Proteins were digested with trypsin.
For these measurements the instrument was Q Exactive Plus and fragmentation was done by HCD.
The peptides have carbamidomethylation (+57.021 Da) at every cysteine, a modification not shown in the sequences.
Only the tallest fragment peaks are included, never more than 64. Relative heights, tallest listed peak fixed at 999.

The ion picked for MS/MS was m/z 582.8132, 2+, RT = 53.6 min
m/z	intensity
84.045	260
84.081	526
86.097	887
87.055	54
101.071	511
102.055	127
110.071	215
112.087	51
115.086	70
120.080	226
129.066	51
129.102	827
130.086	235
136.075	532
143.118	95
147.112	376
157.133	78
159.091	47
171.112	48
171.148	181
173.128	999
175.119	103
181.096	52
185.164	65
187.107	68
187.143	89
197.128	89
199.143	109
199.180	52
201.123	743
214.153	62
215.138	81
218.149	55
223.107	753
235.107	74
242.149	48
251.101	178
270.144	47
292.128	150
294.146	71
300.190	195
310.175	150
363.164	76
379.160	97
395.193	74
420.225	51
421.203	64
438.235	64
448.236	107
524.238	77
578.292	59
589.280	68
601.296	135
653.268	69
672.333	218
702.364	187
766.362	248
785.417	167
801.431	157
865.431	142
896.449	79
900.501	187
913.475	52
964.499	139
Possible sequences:
* TVVVIEETM[Oxidation]K (confidence 99%)
Mods: oxidation on M9 | Formula: C50H89N11O18S | Calculated mass: 1163.6108 Da | Precursor mass error: +0.9 ppm | Explained intensity: 54% | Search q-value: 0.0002 | Observed mass: 1163.612 Da | Residues the ladder does not order: T1-V2, I5-E6
Fragment ions:
173.128  a2
86.097  imm. L/I
129.102  y1-18
201.123  b2
84.081  imm. K-17
147.112  y1
84.045  imm. E-18
766.362  y6
130.086  y1-17
300.190  b3
702.364  y6-64
900.501  y8-64
801.431  y7-64
865.431  y7
964.499  y8
102.055  imm. E
524.238  y4
395.193  y3
294.146  y2
589.280  y5-64